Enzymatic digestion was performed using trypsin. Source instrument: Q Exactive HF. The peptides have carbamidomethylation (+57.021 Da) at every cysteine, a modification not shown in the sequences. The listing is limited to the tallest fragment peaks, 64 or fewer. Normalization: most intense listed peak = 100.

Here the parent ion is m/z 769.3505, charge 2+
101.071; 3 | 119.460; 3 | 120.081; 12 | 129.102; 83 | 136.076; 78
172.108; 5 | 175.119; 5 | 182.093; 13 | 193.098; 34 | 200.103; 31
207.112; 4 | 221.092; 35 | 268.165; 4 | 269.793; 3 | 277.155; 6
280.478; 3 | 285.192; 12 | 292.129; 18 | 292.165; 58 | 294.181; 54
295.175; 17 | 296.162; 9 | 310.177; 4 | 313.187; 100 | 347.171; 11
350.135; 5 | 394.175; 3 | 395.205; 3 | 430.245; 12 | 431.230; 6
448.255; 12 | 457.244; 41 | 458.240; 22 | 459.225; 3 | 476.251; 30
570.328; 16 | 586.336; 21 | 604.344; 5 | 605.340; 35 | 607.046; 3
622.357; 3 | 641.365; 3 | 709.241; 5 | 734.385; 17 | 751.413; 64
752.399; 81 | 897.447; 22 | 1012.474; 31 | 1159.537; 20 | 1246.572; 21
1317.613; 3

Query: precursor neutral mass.
Neutral mass = 2 × (m/z − 1.00728) = 1536.686 Da.

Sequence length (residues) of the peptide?
A total of 13 residues.

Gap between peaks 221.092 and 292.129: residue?
Gap: 71.037 | Match: alanine (A) | Residue mass: 71.037

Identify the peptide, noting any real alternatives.
GYASFDYEPIGYR
P(correct): 0.99

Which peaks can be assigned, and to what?
Imm-F = 120.081, Imm-Y = 136.076, y1 = 175.119, a2 = 193.098, b2 = 221.092, internal-PIG = 268.165, b3 = 292.129, internal-SFD = 350.135, y3 = 395.205, internal-PIGY = 431.230, y5 = 605.340, y6 = 734.385, y7 = 897.447, y8 = 1012.474, y9 = 1159.537, y10 = 1246.572, y11 = 1317.613